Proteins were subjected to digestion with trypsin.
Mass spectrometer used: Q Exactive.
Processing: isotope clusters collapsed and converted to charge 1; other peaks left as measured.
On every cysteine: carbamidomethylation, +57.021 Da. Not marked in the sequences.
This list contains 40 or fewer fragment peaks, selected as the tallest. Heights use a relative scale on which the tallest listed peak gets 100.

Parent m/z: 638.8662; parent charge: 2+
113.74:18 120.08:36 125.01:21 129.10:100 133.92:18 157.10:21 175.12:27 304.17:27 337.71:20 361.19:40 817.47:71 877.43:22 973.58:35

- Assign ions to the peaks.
  175.12 y1, 817.47 y7, 973.58 y9, 157.10 b1, 304.17 b2, 361.19 b3, 129.10 a1, 120.08 imm F

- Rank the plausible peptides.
  [Carbamyl]-IFGVTTLDIVR
Probability correct: 0.90

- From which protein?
  Malate dehydrogenase, mitochondrial (MDH2, P40926), residues 166 to 176.

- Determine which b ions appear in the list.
  b1, b2 and b3.

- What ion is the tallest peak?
  The peak at m/z 129.10 belongs to a1, i.e. the first residue (I), charge 1+, minus CO.